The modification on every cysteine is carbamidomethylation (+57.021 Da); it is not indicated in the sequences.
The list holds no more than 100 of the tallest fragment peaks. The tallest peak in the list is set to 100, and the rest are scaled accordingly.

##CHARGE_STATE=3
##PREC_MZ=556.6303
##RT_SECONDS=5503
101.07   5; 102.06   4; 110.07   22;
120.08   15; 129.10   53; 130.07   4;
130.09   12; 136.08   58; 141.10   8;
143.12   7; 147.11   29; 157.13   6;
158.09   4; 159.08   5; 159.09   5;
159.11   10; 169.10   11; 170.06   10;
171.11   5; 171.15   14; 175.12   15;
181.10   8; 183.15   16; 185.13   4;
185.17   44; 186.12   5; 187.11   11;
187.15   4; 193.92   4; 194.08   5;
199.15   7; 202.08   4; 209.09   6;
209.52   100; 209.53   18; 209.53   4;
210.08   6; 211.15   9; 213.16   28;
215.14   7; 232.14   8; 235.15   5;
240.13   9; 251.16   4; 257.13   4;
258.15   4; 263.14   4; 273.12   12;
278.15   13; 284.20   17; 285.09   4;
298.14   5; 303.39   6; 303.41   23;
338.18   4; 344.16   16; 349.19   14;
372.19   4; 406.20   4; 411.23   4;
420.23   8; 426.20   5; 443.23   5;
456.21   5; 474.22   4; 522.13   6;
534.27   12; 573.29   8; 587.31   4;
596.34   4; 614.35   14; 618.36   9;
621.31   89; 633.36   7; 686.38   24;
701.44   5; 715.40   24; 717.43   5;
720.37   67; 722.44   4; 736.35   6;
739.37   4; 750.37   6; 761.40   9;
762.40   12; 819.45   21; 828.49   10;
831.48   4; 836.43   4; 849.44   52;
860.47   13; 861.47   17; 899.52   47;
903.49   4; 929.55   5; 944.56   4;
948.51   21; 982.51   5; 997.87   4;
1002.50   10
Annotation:
y1 +K: 147.11
y2 +M: 278.15
y3 +A: 349.19
y4 +A: 420.23
y5 +N: 534.27
y6 +S: 621.31
y7 +V: 720.37
y8 +V: 819.45
y9 +Y: 982.51
b2 +VS: 187.11
b5 +EKE: 573.29
b6 +L: 686.38
b7 +Y: 849.44
b8 +V: 948.51
y1-H2O: 129.10
y1-NH3: 130.09
b2-H2O: 169.10
b3-H2O: 298.14
a2: 159.11
NAA internal: 257.13
SNA internal: 273.12
SNAA internal: 344.16
VSNA internal: 372.19
ELY internal: 406.20
SEKE internal: 474.22
imm E: 102.06
imm Y: 136.08
Best match: VSEKELYVVSNAAMK [secure, 99%]
Mods: none
Formula: C73H122N18O24S
Monoisotopic mass: 1666.8600 Da
Mass error: +5.4 ppm
Bonds covered: 11 of 14
From protein: Aminomethyltransferase (Gcst, Q5BII9)
Protein positions: 132-146
Species: Drosophila melanogaster
Measured neutral mass: 1666.869 Da

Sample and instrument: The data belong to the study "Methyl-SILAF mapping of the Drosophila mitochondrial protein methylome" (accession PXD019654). Source organism: Drosophila melanogaster. The peptides result from digestion with trypsin. Dissociation method: HCD.